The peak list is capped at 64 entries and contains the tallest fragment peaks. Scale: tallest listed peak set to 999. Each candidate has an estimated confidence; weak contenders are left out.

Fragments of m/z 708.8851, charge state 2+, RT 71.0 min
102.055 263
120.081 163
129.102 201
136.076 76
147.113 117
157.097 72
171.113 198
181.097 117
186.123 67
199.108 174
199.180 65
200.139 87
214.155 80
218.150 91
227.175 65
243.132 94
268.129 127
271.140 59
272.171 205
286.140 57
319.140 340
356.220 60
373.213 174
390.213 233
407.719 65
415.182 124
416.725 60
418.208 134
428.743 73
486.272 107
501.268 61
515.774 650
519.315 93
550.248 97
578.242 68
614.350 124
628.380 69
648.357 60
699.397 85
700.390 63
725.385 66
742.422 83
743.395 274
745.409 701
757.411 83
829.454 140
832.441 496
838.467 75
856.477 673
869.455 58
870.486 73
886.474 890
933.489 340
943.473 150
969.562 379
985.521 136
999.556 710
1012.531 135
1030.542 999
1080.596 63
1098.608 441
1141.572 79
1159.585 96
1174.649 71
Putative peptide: FGNVLGSNGSVIPR - confident, 99%
Formula: C62H101N19O19 | Precursor mass error: +2.5 ppm | Explained intensity: 25% | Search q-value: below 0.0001
Ions assigned: Imm-F (120.081) | internal GNV (271.140) | y2 (272.171) | b3 (319.140) | a4 (390.213) | b4 (418.208) | y6 (628.380) | y7 (742.422) | y8 (829.454) | y9-NH3 (869.455) | y9 (886.474) | y10 (999.556)

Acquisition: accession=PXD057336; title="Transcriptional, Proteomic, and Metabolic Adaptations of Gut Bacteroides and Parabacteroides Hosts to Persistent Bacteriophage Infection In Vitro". Protease: trypsin. MS2 spectra: HCD, acquired on Orbitrap Exploris 480.